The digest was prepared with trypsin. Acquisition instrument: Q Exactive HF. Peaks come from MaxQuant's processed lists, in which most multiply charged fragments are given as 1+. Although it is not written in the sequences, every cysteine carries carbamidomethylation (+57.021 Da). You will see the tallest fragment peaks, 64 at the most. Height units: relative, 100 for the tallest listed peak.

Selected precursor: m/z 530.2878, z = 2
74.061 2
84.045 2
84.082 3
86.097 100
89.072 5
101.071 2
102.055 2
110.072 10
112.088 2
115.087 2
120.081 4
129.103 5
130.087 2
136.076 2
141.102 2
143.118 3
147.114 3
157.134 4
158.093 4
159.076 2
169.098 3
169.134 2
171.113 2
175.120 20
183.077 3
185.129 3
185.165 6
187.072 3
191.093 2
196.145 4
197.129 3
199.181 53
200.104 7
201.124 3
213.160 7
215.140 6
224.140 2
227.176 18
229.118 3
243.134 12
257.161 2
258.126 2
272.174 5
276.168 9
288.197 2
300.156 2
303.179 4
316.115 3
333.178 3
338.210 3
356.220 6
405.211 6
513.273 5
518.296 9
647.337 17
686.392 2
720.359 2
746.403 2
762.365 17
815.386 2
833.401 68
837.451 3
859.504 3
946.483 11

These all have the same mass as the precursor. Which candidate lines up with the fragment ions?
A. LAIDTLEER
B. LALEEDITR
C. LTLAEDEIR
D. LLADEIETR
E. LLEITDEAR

Selected: D, LLADEIETR.

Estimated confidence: 99%
Peak identities: 86.10: Imm-L/I, 833.40: y7, 199.18: a2, 175.12: y1, 227.18: b2, 762.37: y6, 647.34: y5, 243.13: int(EI), 946.48: y8, 276.17: y2, 518.30: y4, 215.14: int(EI-CO), 405.21: y3, 158.09: y1-NH3, 157.13: int(LA-CO), 187.07: int(AD), 185.13: int(LA), 316.12: int(ADE), 300.16: int(LAD), 815.39: y7-H2O, 112.09: Imm-R-NH3, 74.06: Imm-T, 102.06: Imm-E, 84.05: Imm-E-H2O, 159.08: int(AD-CO)